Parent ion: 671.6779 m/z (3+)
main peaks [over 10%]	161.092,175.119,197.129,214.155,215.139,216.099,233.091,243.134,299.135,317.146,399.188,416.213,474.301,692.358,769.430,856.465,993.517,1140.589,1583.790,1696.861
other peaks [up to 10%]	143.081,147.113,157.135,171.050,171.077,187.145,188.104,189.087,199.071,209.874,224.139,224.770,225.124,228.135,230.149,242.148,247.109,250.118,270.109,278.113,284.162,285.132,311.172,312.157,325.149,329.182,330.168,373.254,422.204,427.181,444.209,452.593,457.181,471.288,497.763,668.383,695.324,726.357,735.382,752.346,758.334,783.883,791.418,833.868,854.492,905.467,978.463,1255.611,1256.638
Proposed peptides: {"TSQLNTIDFHSTH[Carbamidomethyl]TVVR": "90%"}
Modifications: carbamidomethylation on H13; Elemental formula: C86H137N27O29; Monoisotopic mass: 2012.0076 Da; Error: +2.1 ppm; Matched intensity: 39%; Bonds covered: 13 of 16; Protein match: Pyruvate decarboxylase (BJF96_g10023, A0A2J8D0J1)
Identified fragments: 856.465 -> y7 | 993.517 -> y8 | 175.119 -> y1 | 161.092 -> a2 | 769.430 -> y6 | 1583.790 -> y13 | 299.135 -> b3-H2O | 474.301 -> y4 | 317.146 -> b3 | 1696.861 -> y14 | 1140.589 -> y9 | 329.182 -> int. SQL | 668.383 -> y5 | 444.209 -> int. NTID | 171.077 -> b2-H2O | 373.254 -> y3 | 189.087 -> b2 | 311.172 -> int. SQL-H2O | 783.883 -> y13-NH3²⁺ | 1255.611 -> y10 | 312.157 -> int. TID-H2O | 735.382 -> y12²⁺ | 330.168 -> int. TID

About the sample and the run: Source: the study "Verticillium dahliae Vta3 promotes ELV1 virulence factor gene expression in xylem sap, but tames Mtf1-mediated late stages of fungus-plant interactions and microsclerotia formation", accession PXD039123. Sample origin: Verticillium dahliae JR2. Sample details: strain: JR2; material: mycelium; medium: potato dextrose medium; time: 5 days growth; extract: GFP-Trap pull-down eluate. Protease: trypsin. Run on Q Exactive HF. Multiply charged fragments may be listed at their singly charged m/z, since the data were charge-deconvoluted.